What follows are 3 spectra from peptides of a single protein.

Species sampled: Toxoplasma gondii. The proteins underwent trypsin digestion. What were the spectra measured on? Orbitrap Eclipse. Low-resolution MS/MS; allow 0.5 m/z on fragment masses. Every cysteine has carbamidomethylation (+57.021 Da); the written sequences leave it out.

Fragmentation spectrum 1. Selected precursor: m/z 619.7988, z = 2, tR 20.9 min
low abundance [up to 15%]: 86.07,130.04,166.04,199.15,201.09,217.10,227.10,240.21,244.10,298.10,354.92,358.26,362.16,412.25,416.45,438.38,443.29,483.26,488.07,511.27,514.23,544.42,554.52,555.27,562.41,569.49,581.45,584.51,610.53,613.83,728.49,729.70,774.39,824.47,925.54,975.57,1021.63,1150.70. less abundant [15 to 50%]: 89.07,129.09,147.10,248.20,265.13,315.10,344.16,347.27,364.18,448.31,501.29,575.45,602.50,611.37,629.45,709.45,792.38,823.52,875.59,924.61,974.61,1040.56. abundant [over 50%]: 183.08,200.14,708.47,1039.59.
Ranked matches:
- AQDTDPYTVTK	99%
Assignments: 129.09 is y1-H2O, 147.10 is y1, 183.08 is b2-NH3, 200.14 is b2, 248.20 is y2, 298.10 is b3-NH3, 315.10 is b3, 347.27 is y3, 354.92 is y6++, 412.25 is y7++, 448.31 is y4, 514.23 is b5-NH3, 584.51 is y10++, 611.37 is y5, 708.47 is y6, 709.45 is y6 isotope, 774.39 is b7-NH3, 823.52 is y7, 824.47 is y7 isotope, 924.61 is y8, 925.54 is y8 isotope, 1039.59 is y9, 1040.56 is y9 isotope

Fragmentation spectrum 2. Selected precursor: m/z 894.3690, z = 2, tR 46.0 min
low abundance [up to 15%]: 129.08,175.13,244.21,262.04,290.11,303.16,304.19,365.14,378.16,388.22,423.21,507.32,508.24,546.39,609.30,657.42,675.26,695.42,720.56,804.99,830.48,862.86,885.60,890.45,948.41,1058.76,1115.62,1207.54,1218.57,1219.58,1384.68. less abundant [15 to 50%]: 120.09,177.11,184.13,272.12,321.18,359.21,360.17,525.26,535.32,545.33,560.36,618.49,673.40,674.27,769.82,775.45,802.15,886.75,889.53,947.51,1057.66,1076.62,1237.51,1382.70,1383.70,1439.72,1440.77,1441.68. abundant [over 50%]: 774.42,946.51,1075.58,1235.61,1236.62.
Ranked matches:
- GSGFGFCEGDTGAGESPR	99%
Assignments: 120.09 is F immonium, 175.13 is y1, 184.13 is b3-H2O, 272.12 is y2, 321.18 is a4, 359.21 is y3, 378.16 is a5, 388.22 is b5-H2O, 525.26 is a6, 535.32 is b6-H2O, 545.33 is y5, 546.39 is y5 isotope, 618.49 is y12++, 673.40 is y7, 674.27 is y7 isotope, 695.42 is b7-H2O, 720.56 is y14++, 774.42 is y8, 775.45 is y8 isotope, 885.60 is prec-H2O++, 889.53 is y9, 890.45 is y9 isotope, 946.51 is y10, 947.51 is y10 isotope, 1075.58 is y11, 1076.62 is y11 isotope, 1115.62 is b11, 1218.57 is y12-NH3, 1219.58 is y12-NH3 isotope, 1235.61 is y12, 1236.62 is y12 isotope, 1382.70 is y13, 1383.70 is y13 isotope, 1439.72 is y14, 1440.77 is y14 isotope

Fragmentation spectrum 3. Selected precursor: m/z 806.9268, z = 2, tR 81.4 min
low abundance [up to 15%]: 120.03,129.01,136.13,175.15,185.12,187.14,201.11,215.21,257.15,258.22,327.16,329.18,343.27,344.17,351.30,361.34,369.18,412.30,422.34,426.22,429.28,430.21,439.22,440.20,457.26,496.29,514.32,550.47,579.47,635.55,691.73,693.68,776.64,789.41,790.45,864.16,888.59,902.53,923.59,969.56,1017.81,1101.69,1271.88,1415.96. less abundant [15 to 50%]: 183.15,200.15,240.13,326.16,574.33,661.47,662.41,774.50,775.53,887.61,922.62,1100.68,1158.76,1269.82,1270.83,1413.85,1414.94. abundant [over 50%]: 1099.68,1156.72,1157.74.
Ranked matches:
- AQGSLGPDLLSGGVWR	99%
Assignments: 175.15 is y1, 183.15 is b2-NH3, 200.15 is b2, 240.13 is b3-NH3, 257.15 is b3, 326.16 is b4-H2O, 343.27 is y2-H2O, 344.17 is b4, 361.34 is y2, 429.28 is a5, 439.22 is b5-H2O, 457.26 is b5, 496.29 is b6-H2O, 514.32 is b6, 550.47 is y10++, 574.33 is y5, 635.55 is y12++, 661.47 is y6, 662.41 is y6 isotope, 774.50 is y7, 775.53 is y7 isotope, 887.61 is y8, 888.59 is y8 isotope, 1099.68 is y10, 1100.68 is y10 isotope, 1156.72 is y11, 1157.74 is y11 isotope, 1269.82 is y12, 1270.83 is y12 isotope, 1413.85 is y14, 1414.94 is y14 isotope

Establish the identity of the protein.
Uncharacterized protein (TGME49_213388, S8F8Y2).

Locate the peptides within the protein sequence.
GSGFGFCEGDTGAGESPR (83-100), AQGSLGPDLLSGGVWR (1124-1139), AQDTDPYTVTK (1254-1264).

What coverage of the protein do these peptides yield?
45 of 1342 residues (3%).